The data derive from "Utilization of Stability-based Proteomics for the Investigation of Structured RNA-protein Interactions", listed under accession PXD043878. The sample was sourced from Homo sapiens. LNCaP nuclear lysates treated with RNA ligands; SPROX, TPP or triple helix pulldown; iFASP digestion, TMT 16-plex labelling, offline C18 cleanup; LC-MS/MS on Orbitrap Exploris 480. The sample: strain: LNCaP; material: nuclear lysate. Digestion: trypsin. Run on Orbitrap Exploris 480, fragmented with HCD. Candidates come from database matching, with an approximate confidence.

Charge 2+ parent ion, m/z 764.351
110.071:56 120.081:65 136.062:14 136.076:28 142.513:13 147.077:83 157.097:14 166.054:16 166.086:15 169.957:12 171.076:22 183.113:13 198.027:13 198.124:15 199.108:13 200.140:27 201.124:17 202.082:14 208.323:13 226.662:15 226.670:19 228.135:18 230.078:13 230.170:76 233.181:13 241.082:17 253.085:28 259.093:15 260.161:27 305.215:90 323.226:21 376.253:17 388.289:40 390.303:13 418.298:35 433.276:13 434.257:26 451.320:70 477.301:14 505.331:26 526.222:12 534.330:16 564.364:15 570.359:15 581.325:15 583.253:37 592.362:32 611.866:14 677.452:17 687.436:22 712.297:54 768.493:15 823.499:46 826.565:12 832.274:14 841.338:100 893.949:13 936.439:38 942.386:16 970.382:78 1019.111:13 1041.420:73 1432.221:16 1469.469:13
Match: (tmtpro)-EC(mmts)EEEAINIQ (firm, 99%)
Formula: C56[13C]7H103N13[15N]2O24S2 | Calculated mass: 1526.6917 Da | Explained intensity: 33% | Cleavages seen: 8 of 9 | Source protein: Utrophin (UTRN, P46939) | Precursor neutral mass: 1526.687 Da | Residues the ladder does not order: I7-N8
Labelled peaks: 147.077 y1, 260.161 y2, 305.215 intact tag, 434.257 b1, 583.253 b2, 712.297 b3, 841.338 b4, 942.386 a5, 970.382 b5, 1041.420 b6